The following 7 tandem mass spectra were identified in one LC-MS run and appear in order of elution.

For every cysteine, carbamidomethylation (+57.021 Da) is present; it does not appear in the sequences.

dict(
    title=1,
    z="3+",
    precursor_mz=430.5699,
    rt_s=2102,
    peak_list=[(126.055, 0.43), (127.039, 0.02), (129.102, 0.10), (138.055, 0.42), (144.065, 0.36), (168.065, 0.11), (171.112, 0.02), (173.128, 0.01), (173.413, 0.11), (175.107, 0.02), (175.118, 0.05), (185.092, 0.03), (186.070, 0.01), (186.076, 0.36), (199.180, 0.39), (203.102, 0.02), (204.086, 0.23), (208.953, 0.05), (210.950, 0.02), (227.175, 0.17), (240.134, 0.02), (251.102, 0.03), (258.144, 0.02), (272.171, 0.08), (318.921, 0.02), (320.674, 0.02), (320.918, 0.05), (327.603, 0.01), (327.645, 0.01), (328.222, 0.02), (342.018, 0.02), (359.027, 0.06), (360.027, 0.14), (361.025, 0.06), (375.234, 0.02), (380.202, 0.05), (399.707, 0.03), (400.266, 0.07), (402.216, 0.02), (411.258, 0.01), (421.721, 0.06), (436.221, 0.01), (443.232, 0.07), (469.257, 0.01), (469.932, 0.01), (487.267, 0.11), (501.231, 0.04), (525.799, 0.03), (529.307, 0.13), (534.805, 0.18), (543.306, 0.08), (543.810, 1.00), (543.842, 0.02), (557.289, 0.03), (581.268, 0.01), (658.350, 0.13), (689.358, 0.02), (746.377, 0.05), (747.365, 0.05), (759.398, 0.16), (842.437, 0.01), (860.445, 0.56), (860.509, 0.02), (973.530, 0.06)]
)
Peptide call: LLTTEEKPR with O-linked sugar of composition HexNAc1 (+203.079 Da); the site is not settled
Certainty: 0.90
Peak identities: [(138.055, "HexNAc fragment"), (144.065, "HexNAc fragment"), (168.065, "HexNAc-2H2O"), (175.107, "int. TT-CO"), (175.118, "y1"), (185.092, "int. TT-H2O"), (186.076, "HexNAc-H2O"), (199.180, "a2"), (203.102, "int. TT"), (204.086, "HexNAc"), (227.175, "b2"), (240.134, "int. EK-H2O"), (258.144, "int. EK"), (272.171, "y2"), (320.674, "y5-H2O++"), (328.222, "b3"), (380.202, "y6++"), (400.266, "y3"), (411.258, "b4-H2O"), (421.721, "y7-H2O++"), (487.267, "y8++"), (529.307, "y4"), (543.810, "Y0++"), (658.350, "y5"), (759.398, "y6"), (842.437, "y7-H2O"), (860.445, "y7"), (973.530, "y8")]

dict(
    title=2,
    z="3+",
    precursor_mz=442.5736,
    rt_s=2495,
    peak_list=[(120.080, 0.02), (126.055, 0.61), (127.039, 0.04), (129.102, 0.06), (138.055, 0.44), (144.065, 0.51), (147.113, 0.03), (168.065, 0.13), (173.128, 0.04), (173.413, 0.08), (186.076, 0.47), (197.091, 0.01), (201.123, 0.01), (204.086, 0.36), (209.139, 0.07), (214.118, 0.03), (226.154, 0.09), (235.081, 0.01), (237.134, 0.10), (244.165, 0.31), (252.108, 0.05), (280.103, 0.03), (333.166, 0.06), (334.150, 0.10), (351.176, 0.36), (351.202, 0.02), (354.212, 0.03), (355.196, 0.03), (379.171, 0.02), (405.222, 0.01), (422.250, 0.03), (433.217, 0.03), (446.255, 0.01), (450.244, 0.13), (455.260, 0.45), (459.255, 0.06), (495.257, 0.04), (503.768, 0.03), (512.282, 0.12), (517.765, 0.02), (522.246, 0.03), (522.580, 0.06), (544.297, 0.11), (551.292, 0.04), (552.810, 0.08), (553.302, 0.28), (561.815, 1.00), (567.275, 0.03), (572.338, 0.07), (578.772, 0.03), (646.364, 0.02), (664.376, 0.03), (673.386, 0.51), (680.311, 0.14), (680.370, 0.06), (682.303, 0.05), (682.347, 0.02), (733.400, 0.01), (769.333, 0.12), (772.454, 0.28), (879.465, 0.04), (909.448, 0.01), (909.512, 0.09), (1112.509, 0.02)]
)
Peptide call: VNHVTLSQPK with O-linked sugar of composition HexNAc1 (+203.079 Da) (unlocalised)
Certainty: 0.90
Peak identities: [(129.102, "y1-H2O"), (138.055, "HexNAc fragment"), (144.065, "HexNAc fragment"), (147.113, "y1"), (168.065, "HexNAc-2H2O"), (173.128, "int. VT-CO"), (186.076, "HexNAc-H2O"), (197.091, "b2-NH3"), (201.123, "int. VT"), (204.086, "HexNAc"), (209.139, "int. HV-CO"), (214.118, "b2"), (226.154, "y2-H2O"), (237.134, "int. HV"), (244.165, "y2"), (252.108, "int. NH"), (333.166, "b3-H2O"), (334.150, "b3-NH3"), (351.176, "b3"), (354.212, "y3-H2O"), (355.196, "y3-NH3"), (422.250, "a4"), (433.217, "b4-NH3"), (446.255, "y8-H2O++"), (450.244, "b4"), (455.260, "y8++"), (459.255, "y4"), (503.768, "y9-NH3++"), (512.282, "y9++"), (551.292, "b5"), (561.815, "Y0++"), (572.338, "y5"), (646.364, "b6-H2O"), (664.376, "b6"), (673.386, "y6"), (733.400, "b7-H2O"), (772.454, "y7"), (879.465, "b8"), (909.512, "y8")]

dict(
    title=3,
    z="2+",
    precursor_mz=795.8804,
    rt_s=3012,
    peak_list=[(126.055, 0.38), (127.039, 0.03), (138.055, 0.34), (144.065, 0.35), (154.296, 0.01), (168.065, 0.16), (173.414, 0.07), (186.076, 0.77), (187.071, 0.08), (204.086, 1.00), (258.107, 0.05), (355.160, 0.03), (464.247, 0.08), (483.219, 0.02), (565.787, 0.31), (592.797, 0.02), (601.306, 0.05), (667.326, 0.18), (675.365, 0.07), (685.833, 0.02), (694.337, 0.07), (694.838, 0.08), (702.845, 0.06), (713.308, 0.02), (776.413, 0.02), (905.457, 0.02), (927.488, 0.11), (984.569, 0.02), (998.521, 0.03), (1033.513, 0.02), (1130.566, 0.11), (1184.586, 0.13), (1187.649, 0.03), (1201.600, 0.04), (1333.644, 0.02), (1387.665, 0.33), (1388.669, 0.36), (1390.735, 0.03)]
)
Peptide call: GEAPGAETPSLR and O-linked sugar of composition HexNAc2 (+406.159 Da), position not fixed by the fragments
Certainty: 0.90
Peak identities: [(138.055, "HexNAc fragment"), (144.065, "HexNAc fragment"), (168.065, "HexNAc-2H2O"), (186.076, "HexNAc-H2O"), (187.071, "b2"), (204.086, "HexNAc"), (258.107, "b3"), (355.160, "b4"), (464.247, "y9++"), (483.219, "b6"), (592.797, "Y0++"), (694.337, "Y1++"), (694.838, "Y1++ iso1"), (713.308, "b8"), (927.488, "y9"), (998.521, "y10"), (1184.586, "Y0"), (1387.665, "Y1"), (1388.669, "Y1 iso1")]

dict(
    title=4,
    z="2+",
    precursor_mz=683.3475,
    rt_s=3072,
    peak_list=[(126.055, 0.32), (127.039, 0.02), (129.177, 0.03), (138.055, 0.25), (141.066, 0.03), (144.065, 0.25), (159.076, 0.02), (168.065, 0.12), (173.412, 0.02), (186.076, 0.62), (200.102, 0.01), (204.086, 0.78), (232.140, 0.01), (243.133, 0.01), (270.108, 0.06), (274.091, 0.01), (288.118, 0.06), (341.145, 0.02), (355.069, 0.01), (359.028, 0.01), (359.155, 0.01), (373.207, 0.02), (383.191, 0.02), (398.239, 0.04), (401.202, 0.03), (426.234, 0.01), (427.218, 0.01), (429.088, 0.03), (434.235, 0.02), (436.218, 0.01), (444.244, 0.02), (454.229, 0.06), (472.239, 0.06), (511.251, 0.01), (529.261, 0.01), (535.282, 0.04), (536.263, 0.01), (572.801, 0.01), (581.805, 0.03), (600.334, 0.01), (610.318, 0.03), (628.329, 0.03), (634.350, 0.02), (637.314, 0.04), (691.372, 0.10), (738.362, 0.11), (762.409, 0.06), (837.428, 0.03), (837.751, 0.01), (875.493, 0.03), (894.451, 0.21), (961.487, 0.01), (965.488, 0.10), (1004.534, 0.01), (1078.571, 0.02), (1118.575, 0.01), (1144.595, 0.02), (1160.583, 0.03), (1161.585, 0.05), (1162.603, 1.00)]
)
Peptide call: GTELAGVTTTGR with O-linked sugar of composition HexNAc1 (+203.079 Da) (unlocalised)
Certainty: 0.90
Peak identities: [(138.055, "HexNAc fragment"), (141.066, "b2-H2O"), (144.065, "HexNAc fragment"), (159.076, "b2"), (168.065, "HexNAc-2H2O"), (186.076, "HexNAc-H2O"), (204.086, "HexNAc"), (232.140, "y2"), (243.133, "int. EL"), (270.108, "b3-H2O"), (288.118, "b3"), (373.207, "a4"), (383.191, "b4-H2O"), (401.202, "b4"), (434.235, "y4"), (444.244, "a5"), (454.229, "b5-H2O"), (472.239, "b5"), (511.251, "b6-H2O"), (529.261, "b6"), (535.282, "y5"), (581.805, "Y0++"), (600.334, "a7"), (610.318, "b7-H2O"), (628.329, "b7"), (634.350, "y6"), (691.372, "y7"), (762.409, "y8"), (875.493, "y9"), (1004.534, "y10"), (1162.603, "Y0")]

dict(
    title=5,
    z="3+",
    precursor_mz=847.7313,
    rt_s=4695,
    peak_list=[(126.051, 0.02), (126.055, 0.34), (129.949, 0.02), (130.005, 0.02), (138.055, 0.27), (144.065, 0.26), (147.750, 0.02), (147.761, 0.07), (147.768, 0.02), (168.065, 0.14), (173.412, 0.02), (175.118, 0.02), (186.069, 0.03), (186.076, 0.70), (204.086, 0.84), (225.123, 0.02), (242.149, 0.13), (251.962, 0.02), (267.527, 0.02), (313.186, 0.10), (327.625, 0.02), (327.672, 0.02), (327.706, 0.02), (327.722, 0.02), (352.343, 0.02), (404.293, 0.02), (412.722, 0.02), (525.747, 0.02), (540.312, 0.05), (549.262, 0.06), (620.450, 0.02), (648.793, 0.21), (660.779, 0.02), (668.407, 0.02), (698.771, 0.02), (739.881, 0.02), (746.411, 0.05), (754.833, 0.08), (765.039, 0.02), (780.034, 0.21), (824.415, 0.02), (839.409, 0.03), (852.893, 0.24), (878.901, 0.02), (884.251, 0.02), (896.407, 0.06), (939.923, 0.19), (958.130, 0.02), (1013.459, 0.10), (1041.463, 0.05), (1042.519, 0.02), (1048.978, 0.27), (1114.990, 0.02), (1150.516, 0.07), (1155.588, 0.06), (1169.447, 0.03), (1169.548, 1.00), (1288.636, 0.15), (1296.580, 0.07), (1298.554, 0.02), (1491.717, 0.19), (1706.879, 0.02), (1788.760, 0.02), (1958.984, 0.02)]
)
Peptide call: LQAFSSPVPDPYRSEDESSAR plus O-linked sugar of composition HexNAc1 (+203.079 Da), site not determined
Certainty: 0.90
Peak identities: [(138.055, "HexNAc fragment"), (144.065, "HexNAc fragment"), (168.065, "HexNAc-2H2O"), (175.118, "y1"), (186.076, "HexNAc-H2O"), (204.086, "HexNAc"), (225.123, "b2-NH3"), (242.149, "b2"), (313.186, "b3"), (549.262, "y5"), (648.793, "y11++"), (754.833, "y13++"), (780.034, "Y0+++"), (852.893, "y15++"), (896.407, "y16++"), (939.923, "y17++"), (1013.459, "y18++"), (1042.519, "b10"), (1048.978, "y19++"), (1169.548, "Y0++"), (1296.580, "y11")]

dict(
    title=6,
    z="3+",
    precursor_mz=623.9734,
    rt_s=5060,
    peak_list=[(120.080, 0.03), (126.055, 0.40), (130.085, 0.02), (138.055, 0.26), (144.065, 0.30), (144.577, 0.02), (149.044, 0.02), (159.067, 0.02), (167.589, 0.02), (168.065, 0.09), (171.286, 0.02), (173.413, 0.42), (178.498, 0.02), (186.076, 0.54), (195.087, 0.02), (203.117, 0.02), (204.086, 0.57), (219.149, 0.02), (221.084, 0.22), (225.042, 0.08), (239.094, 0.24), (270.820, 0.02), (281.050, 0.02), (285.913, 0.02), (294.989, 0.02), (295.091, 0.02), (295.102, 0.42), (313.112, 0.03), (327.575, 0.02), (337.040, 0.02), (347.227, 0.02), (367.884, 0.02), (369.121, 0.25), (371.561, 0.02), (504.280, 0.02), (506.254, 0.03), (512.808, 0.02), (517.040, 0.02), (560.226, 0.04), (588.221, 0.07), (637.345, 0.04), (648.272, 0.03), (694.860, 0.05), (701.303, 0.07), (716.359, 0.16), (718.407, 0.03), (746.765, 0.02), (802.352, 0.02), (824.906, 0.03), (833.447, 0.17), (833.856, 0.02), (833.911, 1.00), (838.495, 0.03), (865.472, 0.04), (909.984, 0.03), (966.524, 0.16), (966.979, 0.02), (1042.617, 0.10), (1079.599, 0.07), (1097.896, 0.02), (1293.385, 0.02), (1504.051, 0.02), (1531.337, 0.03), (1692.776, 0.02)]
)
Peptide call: FMDGHITFQTAATVK with O-linked sugar of composition HexNAc1 (+203.079 Da) (unlocalised)
Certainty: 0.90
Peak identities: [(120.080, "F immonium"), (130.085, "y1-NH3"), (138.055, "HexNAc fragment"), (144.065, "HexNAc fragment"), (168.065, "HexNAc-2H2O"), (186.076, "HexNAc-H2O"), (195.087, "int. GH"), (204.086, "HexNAc"), (347.227, "y3"), (560.226, "a5"), (588.221, "b5"), (637.345, "y12++"), (694.860, "y13++"), (701.303, "b6"), (718.407, "y7"), (802.352, "b7"), (833.911, "Y0++"), (865.472, "y8"), (966.524, "y9"), (1079.599, "y10")]

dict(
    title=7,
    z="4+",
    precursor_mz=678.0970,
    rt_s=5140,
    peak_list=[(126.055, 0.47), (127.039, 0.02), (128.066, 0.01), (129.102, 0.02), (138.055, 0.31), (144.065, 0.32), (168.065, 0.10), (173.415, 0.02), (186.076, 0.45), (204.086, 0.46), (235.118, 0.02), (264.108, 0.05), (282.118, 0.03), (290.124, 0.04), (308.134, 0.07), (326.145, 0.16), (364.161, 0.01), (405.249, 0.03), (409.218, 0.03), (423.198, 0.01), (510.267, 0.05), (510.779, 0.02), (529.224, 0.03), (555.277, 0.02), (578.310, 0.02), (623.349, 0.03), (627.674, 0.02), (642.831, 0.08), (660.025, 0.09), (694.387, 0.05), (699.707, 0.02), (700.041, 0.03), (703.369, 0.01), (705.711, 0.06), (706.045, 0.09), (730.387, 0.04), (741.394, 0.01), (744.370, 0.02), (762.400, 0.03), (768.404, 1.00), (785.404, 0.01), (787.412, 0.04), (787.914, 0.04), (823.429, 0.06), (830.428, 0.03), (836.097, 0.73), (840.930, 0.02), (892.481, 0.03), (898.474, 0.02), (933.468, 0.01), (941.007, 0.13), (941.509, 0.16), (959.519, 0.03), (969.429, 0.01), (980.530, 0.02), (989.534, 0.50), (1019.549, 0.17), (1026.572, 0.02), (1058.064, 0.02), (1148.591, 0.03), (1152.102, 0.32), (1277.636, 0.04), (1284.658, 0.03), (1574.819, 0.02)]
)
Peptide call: STHPPPLPAKEEPVEALTFSR with O-linked sugar of composition HexNAc2 (+406.159 Da) (unlocalised)
Certainty: 0.90
Peak identities: [(138.055, "HexNAc fragment"), (144.065, "HexNAc fragment"), (168.065, "HexNAc-2H2O"), (186.076, "HexNAc-H2O"), (204.086, "HexNAc"), (235.118, "int. HP"), (308.134, "b3-H2O"), (326.145, "b3"), (405.249, "int. PPPL"), (409.218, "y3"), (423.198, "b4"), (510.267, "y4"), (555.277, "int. PAKEE"), (578.310, "b11++"), (623.349, "y5"), (627.674, "y17+++"), (642.831, "b12++"), (660.025, "y18+++"), (694.387, "y6"), (703.369, "y12++"), (705.711, "y19+++"), (706.045, "y19+++ iso1"), (730.387, "b7"), (768.404, "Y0+++"), (787.412, "y14++"), (787.914, "y14++ iso1"), (823.429, "y7"), (836.097, "Y1+++"), (840.930, "b16++"), (892.481, "y16++"), (898.474, "b9"), (941.007, "y17++"), (941.509, "y17++ iso1"), (980.530, "y18-H2O++"), (989.534, "y18++"), (1019.549, "y9"), (1026.572, "b10"), (1058.064, "y19++"), (1148.591, "y10"), (1152.102, "Y0++"), (1277.636, "y11"), (1284.658, "b12")]

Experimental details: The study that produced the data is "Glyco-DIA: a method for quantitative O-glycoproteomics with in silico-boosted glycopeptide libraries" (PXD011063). Species of origin: Homo sapiens. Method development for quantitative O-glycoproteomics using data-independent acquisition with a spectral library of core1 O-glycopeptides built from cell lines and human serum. Serum digested with trypsin after RapiGest, reduction and alkylation; C18 cleanup; neuraminidase desialylation; Jacalin lectin weak affinity chromatography for T/Tn glycopeptides; high-pH fractionation; Orbitrap Fusion HCD DDA. Recorded for this sample: material: cells; extract: tryptic digest, VVA lectin enrichment (Tn glycopeptides). Digestion was done with trypsin. MS/MS on Orbitrap Fusion, fragmentation by HCD.